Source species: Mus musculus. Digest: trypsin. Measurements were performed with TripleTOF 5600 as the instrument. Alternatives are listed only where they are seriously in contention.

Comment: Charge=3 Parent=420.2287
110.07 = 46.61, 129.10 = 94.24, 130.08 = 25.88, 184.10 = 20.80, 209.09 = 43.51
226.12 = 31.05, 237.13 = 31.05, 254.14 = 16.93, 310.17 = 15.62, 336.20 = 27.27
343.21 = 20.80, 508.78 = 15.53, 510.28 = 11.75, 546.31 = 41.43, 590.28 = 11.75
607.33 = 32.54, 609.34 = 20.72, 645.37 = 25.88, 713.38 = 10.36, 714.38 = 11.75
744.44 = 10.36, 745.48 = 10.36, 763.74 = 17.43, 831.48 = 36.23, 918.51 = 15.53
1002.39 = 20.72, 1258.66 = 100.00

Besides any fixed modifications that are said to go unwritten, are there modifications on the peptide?
No modifications to list.

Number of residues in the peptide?
Its length is 11 residues.

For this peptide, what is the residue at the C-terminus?
Lysine, K.

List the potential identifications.
1. DKPSSVVHVYK	0.99

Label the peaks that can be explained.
[(546.31, "y4"), (831.48, "y7"), (226.12, "b2-H2O"), (645.37, "y5"), (310.17, "y2"), (918.51, "y8"), (713.38, "b7"), (744.44, "y6")]

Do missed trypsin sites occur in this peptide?
No missed cleavages.

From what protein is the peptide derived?
Butyrophilin-like protein 10 (Btnl10, Q9JK39), residues 72 to 82.

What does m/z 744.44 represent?
The peak at m/z 744.44 belongs to y6, i.e. the last 6 residues (VVHVYK), charge 1+.

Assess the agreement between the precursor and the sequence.
Computed m/z 420.2312, giving -5.9 ppm error.